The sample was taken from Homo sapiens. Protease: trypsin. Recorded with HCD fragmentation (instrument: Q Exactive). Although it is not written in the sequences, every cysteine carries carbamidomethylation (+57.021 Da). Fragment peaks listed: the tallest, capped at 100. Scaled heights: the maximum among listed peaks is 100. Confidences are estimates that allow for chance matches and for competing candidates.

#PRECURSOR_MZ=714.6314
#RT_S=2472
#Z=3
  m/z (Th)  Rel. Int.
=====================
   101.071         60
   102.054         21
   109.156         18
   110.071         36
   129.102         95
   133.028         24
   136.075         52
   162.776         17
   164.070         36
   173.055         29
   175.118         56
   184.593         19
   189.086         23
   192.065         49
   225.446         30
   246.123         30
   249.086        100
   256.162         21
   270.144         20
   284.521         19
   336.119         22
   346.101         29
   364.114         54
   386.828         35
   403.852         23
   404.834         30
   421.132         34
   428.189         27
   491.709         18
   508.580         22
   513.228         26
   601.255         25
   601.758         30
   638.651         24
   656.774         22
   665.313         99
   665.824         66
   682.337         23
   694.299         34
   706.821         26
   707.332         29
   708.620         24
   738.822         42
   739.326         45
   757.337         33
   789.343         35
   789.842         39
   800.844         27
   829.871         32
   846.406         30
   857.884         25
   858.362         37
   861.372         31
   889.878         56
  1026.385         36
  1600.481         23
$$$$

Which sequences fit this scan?
[Formyl]-YGDGGSTFQSTTGHCVHM[Oxidation]R
Est. probability: 85%
Other candidates: another sequence or form (15%)

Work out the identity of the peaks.
mz,ion
175.118,y1
428.189,y6(2+)
601.255,y10(2+)
738.822,y12(2+)
789.343,y13(2+)
861.372,y15(2+)
889.878,y16(2+)
192.065,b1
249.086,b2
364.114,b3
421.132,b4
656.774,y11-17(2+)
706.821,y12-64(2+)
857.884,y16-64(2+)
346.101,b3-18
164.070,a1
336.119,a3
708.620,parent-18(3+)
101.071,immonium Q
110.071,immonium H
136.075,immonium Y
601.758,y10(2+)+i
739.326,y12(2+)+i
789.842,y13(2+)+i